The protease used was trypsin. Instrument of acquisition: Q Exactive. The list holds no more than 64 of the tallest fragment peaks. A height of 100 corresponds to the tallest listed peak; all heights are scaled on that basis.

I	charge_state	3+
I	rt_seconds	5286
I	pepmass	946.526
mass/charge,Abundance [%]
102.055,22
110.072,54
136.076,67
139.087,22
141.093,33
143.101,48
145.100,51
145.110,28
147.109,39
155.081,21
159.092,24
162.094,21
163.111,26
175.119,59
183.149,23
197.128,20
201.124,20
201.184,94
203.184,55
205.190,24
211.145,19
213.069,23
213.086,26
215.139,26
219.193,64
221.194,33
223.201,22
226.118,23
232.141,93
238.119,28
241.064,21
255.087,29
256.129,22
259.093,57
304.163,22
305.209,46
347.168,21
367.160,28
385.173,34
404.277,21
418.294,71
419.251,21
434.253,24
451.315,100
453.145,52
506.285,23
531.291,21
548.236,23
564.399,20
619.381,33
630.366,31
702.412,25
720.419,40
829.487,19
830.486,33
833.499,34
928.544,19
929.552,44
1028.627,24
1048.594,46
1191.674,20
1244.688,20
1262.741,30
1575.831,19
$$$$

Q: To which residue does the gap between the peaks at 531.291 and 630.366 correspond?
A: For a gap of 99.075, the match is valine (V), with residue mass 99.068.

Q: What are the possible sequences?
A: (+304.21)-NSITLTNLTPGTEYVVSIVALN(+0.98)GR
Probability correct: 0.99

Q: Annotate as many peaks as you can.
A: 102.055 is imm. E; 136.076 is imm. Y; 175.119 is y1; 232.141 is y2; 238.119 is TPG-H2O internal; 256.129 is TPG internal; 347.168 is y3; 385.173 is PGTE internal; 419.251 is b1; 506.285 is b2; 531.291 is y5; 548.236 is PGTEY internal; 619.381 is b3; 630.366 is y6; 702.412 is b4-H2O; 720.419 is b4; 830.486 is y8; 833.499 is b5; 929.552 is y9; 1028.627 is y10; 1048.594 is b7; 1191.674 is y11; 1262.741 is b9; 1575.831 is y15